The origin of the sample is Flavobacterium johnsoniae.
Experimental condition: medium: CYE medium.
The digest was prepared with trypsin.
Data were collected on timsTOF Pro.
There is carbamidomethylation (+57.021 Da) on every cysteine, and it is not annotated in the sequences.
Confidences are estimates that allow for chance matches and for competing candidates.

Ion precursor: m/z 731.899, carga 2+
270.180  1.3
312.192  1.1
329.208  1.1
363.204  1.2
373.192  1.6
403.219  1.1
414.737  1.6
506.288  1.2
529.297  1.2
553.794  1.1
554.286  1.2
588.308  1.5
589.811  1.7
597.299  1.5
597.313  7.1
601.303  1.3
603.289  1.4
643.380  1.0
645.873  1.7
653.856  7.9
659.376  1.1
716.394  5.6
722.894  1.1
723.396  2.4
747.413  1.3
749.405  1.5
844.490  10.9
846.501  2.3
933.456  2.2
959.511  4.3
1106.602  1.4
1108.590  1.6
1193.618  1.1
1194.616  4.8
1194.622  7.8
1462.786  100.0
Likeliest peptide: GVISFDKGEEIIR
Match confidence: 99%
Modified residues: none
Intensity explained: 81%
Bond coverage: 9 of 12
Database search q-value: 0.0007
Precursor neutral mass: 1461.783 Da
Specificity: one end was not made by the enzyme
Order not fixed by the main ion series: G1-V2, E10-I11, I12-R13
Fragment annotation: 659.38 = y5, 716.39 = y6, 844.49 = y7, 959.51 = y8, 1106.60 = y9, 553.79 = y9^2, 1193.62 = y10, 597.31 = y10^2, 653.86 = y11^2, 270.18 = b3, 747.41 = b7, 933.46 = b9, 588.31 = b11^2, 601.30 = b6-H2O, 722.89 = precursor-H2O^2, 723.40 = precursor-NH3^2, 1462.79 = precursor